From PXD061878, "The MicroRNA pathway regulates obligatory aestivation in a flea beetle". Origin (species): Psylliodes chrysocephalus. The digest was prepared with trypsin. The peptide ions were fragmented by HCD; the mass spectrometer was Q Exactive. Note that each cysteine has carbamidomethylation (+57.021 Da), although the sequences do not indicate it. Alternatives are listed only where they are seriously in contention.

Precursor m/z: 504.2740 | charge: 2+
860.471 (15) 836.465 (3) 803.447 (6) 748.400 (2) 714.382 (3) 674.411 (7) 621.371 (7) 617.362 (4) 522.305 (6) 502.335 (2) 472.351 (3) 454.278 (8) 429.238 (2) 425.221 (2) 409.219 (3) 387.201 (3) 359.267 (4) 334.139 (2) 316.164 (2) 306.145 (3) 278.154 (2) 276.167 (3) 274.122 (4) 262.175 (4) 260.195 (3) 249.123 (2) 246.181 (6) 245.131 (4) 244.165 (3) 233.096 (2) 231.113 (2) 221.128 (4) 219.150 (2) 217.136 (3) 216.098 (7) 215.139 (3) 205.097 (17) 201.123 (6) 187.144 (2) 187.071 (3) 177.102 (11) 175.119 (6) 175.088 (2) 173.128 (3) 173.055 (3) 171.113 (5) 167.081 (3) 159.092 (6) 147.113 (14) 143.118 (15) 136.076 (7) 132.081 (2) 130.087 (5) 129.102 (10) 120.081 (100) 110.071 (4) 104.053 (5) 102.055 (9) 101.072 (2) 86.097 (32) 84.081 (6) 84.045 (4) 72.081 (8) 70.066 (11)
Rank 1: FGESDLLVK 0.99
Mods: none
Formula: C46H74N10O15
Calculated mass: 1006.5335 Da
Mass error: -0.1 ppm
Intensity explained: 60%
Source protein: Methylcrotonoyl-CoA carboxylase subunit alpha, mitochondrial (PSYICH_LOCUS3773, A0A9P0G5B5)
Taxon: Psylliodes chrysocephalus
Precursor neutral mass: 1006.533 Da
Fragment matches: {"120.081": "F immonium", "86.097": "L/I immonium", "205.097": "b2", "860.471": "y8", "147.113": "y1", "177.102": "a2", "129.102": "y1-H2O", "102.055": "E immonium", "72.081": "V immonium", "674.411": "y6", "246.181": "y2", "803.447": "y7", "84.081": "K-NH3 immonium", "130.087": "y1-NH3", "359.267": "y3", "84.045": "E-H2O immonium", "187.071": "internal-GE", "472.351": "y4", "306.145": "a3", "429.238": "internal-SDLL", "334.139": "b3"}